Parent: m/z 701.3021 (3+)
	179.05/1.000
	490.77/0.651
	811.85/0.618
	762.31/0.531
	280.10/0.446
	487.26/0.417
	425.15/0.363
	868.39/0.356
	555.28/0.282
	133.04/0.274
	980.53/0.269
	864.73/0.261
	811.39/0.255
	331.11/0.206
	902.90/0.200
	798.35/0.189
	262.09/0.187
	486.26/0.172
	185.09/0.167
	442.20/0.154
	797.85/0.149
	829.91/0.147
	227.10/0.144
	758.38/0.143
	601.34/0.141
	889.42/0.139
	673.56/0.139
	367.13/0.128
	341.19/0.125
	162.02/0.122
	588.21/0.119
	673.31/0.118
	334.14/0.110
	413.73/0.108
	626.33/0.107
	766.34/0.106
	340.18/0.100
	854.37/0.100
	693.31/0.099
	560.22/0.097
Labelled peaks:
- y1, 179.05
- y2, 280.10
- y3, 367.13
- b12^2, 762.31
- b13^2, 811.85
- b14^2, 868.39
- y2-H2O, 262.09
- b15-H2O^2, 902.90
- internal TC(+57.02)Y, 425.15
- imm. C(cam), 133.04
Candidate peptides:
- VSC(+57.02)HTTC(+57.02)YRPTC(+57.02)VISTC(+57.02) (prob. 90%)
Calculated mass: 2100.8849 Da | Cleavages seen: 5 of 16 | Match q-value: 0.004 | Neutral mass: 2100.884 Da

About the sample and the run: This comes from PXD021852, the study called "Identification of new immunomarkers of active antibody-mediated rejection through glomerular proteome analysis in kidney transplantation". Material from Homo sapiens was analysed. Experimental condition: material: laser-microdissected glomeruli from FFPE kidney allograft biopsy. enzyme=trypsin. Which instrument? Orbitrap Fusion Lumos.